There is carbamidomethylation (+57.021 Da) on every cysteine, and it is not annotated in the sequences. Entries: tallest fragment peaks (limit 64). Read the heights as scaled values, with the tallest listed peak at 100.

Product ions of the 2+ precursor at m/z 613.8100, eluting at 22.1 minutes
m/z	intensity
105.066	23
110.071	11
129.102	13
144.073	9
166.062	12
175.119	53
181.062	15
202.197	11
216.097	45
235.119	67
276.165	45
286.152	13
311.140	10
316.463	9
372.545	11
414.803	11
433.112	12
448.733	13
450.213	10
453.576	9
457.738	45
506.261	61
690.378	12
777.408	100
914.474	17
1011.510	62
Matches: {"SQPHSLATETR": "99%"}
PTMs: none | Calculated monoisotopic mass: 1225.6051 Da | Precursor mass error: +0.3 ppm | Share of listed intensity explained: 78% | From protein: Sickle tail protein homolog (KIAA1217, Q5T5P2) | Precursor neutral mass: 1225.605 Da | Residues whose order the peaks leave open: S1-Q2, L6-A7, T8-E9
What each peak is: 175.119 [y1] | 276.165 [y2] | 506.261 [y4] | 690.378 [y6] | 777.408 [y7] | 914.474 [y8] | 457.738 [y8 2+] | 1011.510 [y9] | 216.097 [b2] | 450.213 [b4] | 448.733 [y8-H2O 2+] | 235.119 [int PH] | 110.071 [imm(H)]

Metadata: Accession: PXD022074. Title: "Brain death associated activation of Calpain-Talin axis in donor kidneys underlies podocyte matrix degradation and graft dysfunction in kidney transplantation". The sample under study is from Homo sapiens. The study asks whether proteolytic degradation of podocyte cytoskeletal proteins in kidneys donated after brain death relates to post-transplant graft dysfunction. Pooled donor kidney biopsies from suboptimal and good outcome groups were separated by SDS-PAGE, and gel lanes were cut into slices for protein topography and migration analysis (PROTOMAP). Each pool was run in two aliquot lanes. Recorded for this sample: run type: fraction series; material: kidney cortex biopsy, pooled; fraction: gel slice 05. Peptides were generated by digestion with trypsin. Spectrometer: Q Exactive HF.